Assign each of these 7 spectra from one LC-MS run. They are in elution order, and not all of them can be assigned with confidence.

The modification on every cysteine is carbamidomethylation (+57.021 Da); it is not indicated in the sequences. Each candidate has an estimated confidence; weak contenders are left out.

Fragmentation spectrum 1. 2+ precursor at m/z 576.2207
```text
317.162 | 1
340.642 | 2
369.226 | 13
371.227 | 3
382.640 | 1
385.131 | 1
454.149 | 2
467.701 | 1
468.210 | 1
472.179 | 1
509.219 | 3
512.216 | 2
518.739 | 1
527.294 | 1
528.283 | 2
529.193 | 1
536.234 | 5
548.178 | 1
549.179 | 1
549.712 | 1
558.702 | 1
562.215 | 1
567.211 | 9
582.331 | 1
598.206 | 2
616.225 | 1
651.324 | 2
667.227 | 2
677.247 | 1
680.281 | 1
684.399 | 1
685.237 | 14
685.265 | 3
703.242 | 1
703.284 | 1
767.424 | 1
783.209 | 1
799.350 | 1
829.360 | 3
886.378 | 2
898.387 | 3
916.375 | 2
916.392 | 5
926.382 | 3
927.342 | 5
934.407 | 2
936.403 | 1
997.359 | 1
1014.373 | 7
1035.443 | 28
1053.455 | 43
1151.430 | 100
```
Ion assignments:
ion	m/z
y3+ +PPR	369.226
y6+ +GSS[+79.9663]	680.281
y6++	340.642
y8+ +CS	927.342
y9+ +S	1014.373
b3+ +HSC	385.131
b6+ +SGS	616.225
b7+ +S[+79.9663]	783.209
y8-H3PO4+	829.360
y9-H3PO4+	916.392
y9-NH3+	997.359
b4-H2O+	454.149
b6-H2O+	598.206
b7-H3PO4+	685.237
precursor-H2O++	567.211
precursor+	1151.430
Proposed peptide: HSCSGSS[+79.9663]PPR - 98%
Formula: C41H67N16O19PS; Mass error: +3.6 ppm; Backbone bonds with an ion: 6 of 9; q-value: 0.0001; From protein: Serine/arginine repetitive matrix protein 2 (SRRM2, Q9UQ35); Protein positions: 889-898; Stretches of unproven order: G5-S6, P8-R10

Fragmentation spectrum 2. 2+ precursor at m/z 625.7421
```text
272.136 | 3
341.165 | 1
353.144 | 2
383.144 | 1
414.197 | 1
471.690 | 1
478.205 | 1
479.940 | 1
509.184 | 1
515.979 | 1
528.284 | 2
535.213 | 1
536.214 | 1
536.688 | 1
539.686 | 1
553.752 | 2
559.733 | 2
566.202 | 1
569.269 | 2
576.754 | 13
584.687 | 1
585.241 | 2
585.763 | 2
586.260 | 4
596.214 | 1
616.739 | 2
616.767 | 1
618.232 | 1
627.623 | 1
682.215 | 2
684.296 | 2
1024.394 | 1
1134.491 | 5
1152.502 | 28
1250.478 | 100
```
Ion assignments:
ion	m/z
y5+	569.269
y6+ +D	684.296
b2+ +RD	272.136
b5+ +S[+79.9663]QD	682.215
precursor-H3PO4++	576.754
precursor-H2O++	616.739
precursor+	1250.478
Proposed peptide: RDS[+79.9663]QDGSSYR - 90%
Formula: C45H72N17O23P; Mass error: -2.2 ppm; Backbone bonds with an ion: 3 of 9; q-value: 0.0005; From protein: LIM and SH3 domain protein 1 (LASP1, Q14847); Protein positions: 144-153; Stretches of unproven order: R1-D2, S3-Q4, G6-R10

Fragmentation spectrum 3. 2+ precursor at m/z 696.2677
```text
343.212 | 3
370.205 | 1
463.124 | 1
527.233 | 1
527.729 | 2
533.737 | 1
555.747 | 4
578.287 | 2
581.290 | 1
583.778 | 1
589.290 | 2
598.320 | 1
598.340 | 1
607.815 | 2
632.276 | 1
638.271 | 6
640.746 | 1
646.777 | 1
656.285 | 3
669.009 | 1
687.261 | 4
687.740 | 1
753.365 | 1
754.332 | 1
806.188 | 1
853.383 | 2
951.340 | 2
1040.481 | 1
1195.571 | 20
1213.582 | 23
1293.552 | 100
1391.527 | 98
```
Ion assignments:
ion	m/z
y3+ +PAR	343.212
y8++	527.233
y9++ +G	555.747
b7+	806.188
b9-H3PO4+	951.340
precursor-H2O++	687.261
precursor-NH3++	687.740
precursor+	1391.527
y8++ isotope	527.729
Proposed peptide: GGS[+79.9663]GY[+79.9663]HSRSPAR - 50%; GGS[+79.9663]GYHSRS[+79.9663]PAR - 25%; GGS[+79.9663]GYHS[+79.9663]RSPAR - 15%
Localization is not certain.
From protein: Serine/arginine repetitive matrix protein 2 (SRRM2, Q9UQ35); Protein positions: 1816-1827

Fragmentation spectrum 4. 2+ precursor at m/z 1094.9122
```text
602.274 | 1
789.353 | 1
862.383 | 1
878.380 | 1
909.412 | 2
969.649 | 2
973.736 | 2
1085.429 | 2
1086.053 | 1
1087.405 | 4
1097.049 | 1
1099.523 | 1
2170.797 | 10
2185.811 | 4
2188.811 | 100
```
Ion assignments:
ion	m/z
y5+	602.274
precursor+	2188.811
Proposed peptide: ENQSEGKGSDSDS[+79.9663]EGDNPEK - 15%; ENQSEGKGS[+79.9663]DSDSEGDNPEK - 15%; ENQSEGKGSDS[+79.9663]DSEGDNPEK - 15%; ENQS[+79.9663]EGKGSDSDSEGDNPEK - 10%
Localization is not certain.

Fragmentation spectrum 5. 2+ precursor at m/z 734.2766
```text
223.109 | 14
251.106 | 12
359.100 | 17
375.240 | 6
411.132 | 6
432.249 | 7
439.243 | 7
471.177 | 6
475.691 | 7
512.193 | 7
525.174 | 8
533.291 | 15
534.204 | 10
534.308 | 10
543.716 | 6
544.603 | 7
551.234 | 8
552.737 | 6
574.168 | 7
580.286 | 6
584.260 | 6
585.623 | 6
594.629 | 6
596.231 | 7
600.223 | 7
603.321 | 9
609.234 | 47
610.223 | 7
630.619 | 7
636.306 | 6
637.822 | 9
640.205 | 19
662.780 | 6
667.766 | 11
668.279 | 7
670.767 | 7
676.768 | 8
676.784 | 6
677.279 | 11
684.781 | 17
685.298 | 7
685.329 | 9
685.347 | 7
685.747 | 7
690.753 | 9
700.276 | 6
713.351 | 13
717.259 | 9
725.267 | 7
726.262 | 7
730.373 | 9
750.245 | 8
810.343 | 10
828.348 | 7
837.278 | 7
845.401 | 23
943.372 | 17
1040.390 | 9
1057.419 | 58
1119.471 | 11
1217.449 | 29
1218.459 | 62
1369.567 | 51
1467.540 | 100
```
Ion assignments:
ion	m/z
y4+	432.249
y5+ +T	533.291
y7+ +QS[+79.9663]	828.348
y8+ +D	943.372
y9+ +N	1057.419
y10+ +C	1217.449
y10++	609.234
y11++ +Y	690.753
b2+ +SY	251.106
b3+ +C	411.132
b4+ +N	525.174
b5+ +D	640.205
y7-H3PO4+	730.373
y7-H2O+	810.343
y8-H3PO4+	845.401
y9-NH3+	1040.390
y10-H3PO4+	1119.471
y10-H2O++	600.223
b6-H2O+	750.245
b7-H3PO4+	837.278
a2+	223.109
precursor-H3PO4++	685.298
precursor-H2O++	725.267
precursor+	1467.540
Proposed peptide: SYCNDQS[+79.9663]TGDIK - 95%; SYCNDQST[+79.9663]GDIK - 5%
Localization is not certain.
Formula: C55H87N16O27PS; Mass error: +0.1 ppm; Backbone bonds with an ion: 7 of 11; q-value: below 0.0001; From protein: Hypoxanthine-guanine phosphoribosyltransferase (HPRT1, P00492); Protein positions: 104-115; Stretches of unproven order: Q6-S7, G9-K12

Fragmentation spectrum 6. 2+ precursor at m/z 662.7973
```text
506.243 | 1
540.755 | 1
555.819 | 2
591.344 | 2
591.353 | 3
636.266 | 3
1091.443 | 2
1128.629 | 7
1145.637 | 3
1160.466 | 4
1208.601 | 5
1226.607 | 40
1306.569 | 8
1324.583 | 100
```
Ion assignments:
ion	m/z
y5+	591.353
b8+	1091.443
b5-H3PO4+	636.266
b9-H2O+	1160.466
b9-H3PO4++	540.755
precursor+	1324.583
Proposed peptide: RRS[+79.9663]SS[+79.9663]PFLSK - 40%; RRSS[+79.9663]S[+79.9663]PFLSK - 35%; RRS[+79.9663]S[+79.9663]SPFLSK - 10%
Localization is not certain.
From protein: Cyclin-dependent kinase 12 (CDK12, Q9NYV4); Protein positions: 330-339

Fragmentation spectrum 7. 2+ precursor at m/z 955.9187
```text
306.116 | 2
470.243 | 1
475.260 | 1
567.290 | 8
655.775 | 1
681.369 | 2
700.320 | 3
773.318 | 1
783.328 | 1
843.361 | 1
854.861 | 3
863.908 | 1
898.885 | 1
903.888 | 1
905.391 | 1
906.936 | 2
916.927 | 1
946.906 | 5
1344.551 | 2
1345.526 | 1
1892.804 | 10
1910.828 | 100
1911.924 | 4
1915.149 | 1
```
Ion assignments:
ion	m/z
y4+	470.243
y5+ +P	567.290
y15++	898.885
b6+	700.320
b11+	1344.551
y13-NH3++	783.328
precursor-H3PO4++	906.936
precursor-H2O++	946.906
precursor+	1910.828
Proposed peptide: NLTEQNSY[+79.9663]SNIPHEGK - 55%; NLTEQNSYS[+79.9663]NIPHEGK - 20%; NLTEQNS[+79.9663]YSNIPHEGK - 15%
Localization is not certain.

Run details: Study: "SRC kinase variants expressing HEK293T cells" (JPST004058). The material is from Homo sapiens. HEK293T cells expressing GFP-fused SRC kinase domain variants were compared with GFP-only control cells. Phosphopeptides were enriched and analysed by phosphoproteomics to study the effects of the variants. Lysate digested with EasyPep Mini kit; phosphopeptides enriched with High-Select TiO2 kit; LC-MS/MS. Digestion was done with trypsin.